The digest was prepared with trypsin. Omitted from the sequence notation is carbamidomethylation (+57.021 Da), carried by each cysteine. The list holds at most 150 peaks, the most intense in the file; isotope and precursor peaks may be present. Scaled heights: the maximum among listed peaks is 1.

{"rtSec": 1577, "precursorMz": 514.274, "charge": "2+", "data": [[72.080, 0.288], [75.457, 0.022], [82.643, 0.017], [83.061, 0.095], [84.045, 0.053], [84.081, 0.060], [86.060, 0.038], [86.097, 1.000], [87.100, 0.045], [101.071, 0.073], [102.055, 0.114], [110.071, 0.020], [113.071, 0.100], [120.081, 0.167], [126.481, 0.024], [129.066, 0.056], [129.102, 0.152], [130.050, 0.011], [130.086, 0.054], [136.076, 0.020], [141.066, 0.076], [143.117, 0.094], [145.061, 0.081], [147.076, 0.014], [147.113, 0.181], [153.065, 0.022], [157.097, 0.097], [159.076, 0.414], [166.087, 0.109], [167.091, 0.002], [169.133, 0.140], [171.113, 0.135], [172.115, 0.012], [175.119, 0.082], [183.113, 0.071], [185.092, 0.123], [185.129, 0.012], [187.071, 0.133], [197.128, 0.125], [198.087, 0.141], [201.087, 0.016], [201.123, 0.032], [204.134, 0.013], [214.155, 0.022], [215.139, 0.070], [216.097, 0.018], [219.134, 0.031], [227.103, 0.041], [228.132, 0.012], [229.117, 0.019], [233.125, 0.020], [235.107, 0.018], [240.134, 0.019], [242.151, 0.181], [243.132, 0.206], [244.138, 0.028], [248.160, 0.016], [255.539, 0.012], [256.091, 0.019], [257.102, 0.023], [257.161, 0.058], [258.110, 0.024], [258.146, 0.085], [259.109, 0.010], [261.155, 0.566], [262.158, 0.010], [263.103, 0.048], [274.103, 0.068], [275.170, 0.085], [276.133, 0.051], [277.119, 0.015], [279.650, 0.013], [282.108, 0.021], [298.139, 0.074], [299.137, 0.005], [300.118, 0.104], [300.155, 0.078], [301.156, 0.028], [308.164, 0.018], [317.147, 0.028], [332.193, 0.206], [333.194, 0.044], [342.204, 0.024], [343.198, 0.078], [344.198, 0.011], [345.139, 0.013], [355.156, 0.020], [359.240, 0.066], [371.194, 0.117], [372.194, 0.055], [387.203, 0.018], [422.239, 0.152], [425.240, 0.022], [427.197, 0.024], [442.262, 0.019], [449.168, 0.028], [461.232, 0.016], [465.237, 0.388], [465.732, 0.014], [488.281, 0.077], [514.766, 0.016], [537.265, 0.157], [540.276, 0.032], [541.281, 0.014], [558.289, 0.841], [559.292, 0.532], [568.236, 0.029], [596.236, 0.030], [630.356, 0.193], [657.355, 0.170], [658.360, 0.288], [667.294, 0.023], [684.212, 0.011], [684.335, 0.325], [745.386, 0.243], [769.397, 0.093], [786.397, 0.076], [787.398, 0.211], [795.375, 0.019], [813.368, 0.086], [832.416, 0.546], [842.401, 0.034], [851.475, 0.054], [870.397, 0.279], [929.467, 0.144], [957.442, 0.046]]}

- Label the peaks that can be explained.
  147.113 y1 +K, 204.134 y2 +G, 261.155 y3 +G, 332.193 y4 +A, 461.232 y5 +E, 558.289 y6 +P, 279.650 y6^2+, 657.355 y7 +V, 786.397 y8 +E, 129.066 b2 +AG, 242.151 b3 +L, 371.194 b4 +E, 129.102 y1-18, 130.086 y1-17, 540.276 y6-18, 101.071 a2, 214.155 a3, 343.198 a4, 258.110 internal EAG, 298.139 internal PEA, 300.155 internal GLE, 342.204 internal LEV, 72.080 imm. V, 84.045 imm. E-18, 84.081 imm. K-17, 86.097 imm. L/I, 102.055 imm. E, 87.100 imm. L/I 13C, 262.158 y3 13C, 301.156 internal GLE 13C, 333.194 y4 13C, 344.198 a4 13C, 372.194 b4 13C, 541.281 y6-18 13C, 559.292 y6 13C

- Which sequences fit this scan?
  AGLEVPEAGGK 99%
Likely also present: VPSDAAEALR, 2+, precursor 514.77. Ions: 175.119 y1, 197.128 b2, 359.240 y3, 488.281 y4, 630.356 y6, 745.386 y7, 832.416 y8, 929.467 y9